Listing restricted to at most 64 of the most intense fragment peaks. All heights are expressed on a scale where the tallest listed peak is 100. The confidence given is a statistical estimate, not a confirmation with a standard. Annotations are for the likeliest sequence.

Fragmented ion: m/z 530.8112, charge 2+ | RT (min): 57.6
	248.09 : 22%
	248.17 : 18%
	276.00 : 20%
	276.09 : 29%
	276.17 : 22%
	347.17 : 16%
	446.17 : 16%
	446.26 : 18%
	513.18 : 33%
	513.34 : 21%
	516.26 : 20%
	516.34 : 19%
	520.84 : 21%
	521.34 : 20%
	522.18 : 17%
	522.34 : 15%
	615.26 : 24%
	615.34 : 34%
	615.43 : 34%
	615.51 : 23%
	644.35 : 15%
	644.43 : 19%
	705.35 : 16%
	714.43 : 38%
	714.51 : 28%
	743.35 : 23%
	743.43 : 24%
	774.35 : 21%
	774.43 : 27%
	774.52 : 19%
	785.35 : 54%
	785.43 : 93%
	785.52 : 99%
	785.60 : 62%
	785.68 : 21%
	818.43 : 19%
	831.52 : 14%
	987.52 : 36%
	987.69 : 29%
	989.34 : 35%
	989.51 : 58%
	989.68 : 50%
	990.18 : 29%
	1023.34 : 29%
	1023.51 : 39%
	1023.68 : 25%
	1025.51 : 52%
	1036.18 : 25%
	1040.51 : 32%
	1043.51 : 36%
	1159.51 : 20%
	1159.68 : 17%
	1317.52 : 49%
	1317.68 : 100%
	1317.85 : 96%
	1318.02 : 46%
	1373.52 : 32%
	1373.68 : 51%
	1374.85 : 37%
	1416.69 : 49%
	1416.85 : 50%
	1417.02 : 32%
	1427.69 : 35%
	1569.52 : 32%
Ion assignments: 516.26 is y5; 615.34 is y6 +V; 714.43 is y7 +V; 785.52 is y8 +A; 276.09 is b2 +(+57.02)-FA; 347.17 is b3 +A; 446.26 is b4 +V; 644.43 is b6 +VV; 743.43 is b7 +V; 248.09 is a2
Likeliest peptide: (+57.02)-FAAVVVVGNK 35%; alternatively something unlisted 65%

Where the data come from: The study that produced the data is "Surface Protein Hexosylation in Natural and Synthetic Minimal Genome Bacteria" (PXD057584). The study covers Mycoplasmoides genitalium G37 and Mycoplasma mycoides subsp. capri str. GM12. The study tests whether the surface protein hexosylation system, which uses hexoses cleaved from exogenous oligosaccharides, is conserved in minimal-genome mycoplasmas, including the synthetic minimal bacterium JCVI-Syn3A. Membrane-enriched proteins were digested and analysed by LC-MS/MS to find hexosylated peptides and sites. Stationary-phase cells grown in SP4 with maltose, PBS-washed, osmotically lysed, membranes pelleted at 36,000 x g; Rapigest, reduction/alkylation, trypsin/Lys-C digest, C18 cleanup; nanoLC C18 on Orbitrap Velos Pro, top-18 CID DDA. Sample details: strain: JCVI-Syn3A; material: membrane-enriched cell fraction; genotype: synthetic minimal genome; medium: SP4 medium with 3 mg/mL maltose; time: stationary phase; extract: trypsin/Lys-C digest, C18 cleanup. Cleaved with trypsin. Instrument = LTQ Orbitrap Velos Pro. The fragment scans are low resolution (about ±0.5 m/z).